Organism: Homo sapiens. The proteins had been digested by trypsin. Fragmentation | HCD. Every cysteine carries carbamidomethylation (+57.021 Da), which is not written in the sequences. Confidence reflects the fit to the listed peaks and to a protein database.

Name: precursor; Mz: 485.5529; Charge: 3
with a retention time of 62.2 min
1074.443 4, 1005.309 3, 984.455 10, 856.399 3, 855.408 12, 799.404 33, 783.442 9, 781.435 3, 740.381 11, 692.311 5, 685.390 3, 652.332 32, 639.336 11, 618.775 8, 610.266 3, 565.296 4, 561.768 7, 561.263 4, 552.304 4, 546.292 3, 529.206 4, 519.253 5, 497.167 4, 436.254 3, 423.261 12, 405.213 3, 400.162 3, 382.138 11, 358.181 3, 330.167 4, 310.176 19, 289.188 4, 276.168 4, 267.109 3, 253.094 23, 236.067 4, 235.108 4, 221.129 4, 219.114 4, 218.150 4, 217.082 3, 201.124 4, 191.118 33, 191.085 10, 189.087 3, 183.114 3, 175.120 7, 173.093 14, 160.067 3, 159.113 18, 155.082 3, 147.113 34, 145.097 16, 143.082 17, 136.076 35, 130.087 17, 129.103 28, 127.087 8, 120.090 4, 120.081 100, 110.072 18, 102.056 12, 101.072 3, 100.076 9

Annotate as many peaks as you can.
147.113 y1 +K, 310.176 y2 +Y, 423.261 y3 +L, 552.304 y4 +E, 639.336 y5 +S, 740.381 y6 +T, 855.408 y7 +N[+0.9840], 984.455 y8 +E, 561.263 y9++ +H, 618.775 y10++ +D, 692.311 y11++ +F, 219.114 b2 +AF, 129.103 y1-H2O, 130.087 y1-NH3, 610.266 y10-NH3++, 191.118 a2, 189.087 int(TS), 217.082 int(N[+0.9840]T), 253.094 int(DH), 267.109 int(HE), 330.167 int(SEL), 382.138 int(DHE), 400.162 int(FDH), 497.167 int(DHEN[+0.9840]), 529.206 int(FDHE), 102.056 imm(E), 110.072 imm(H), 120.081 imm(F), 136.076 imm(Y)

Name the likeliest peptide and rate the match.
{"AFDHEN[+0.9840]TSELYK": "99%"}

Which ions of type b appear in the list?
b2.

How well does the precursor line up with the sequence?
By calculation the m/z is 485.5527, which means an error of +0.5 ppm.

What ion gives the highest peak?
The annotation at m/z 120.081 is imm(F), which stands for the immonium ion of phenylalanine.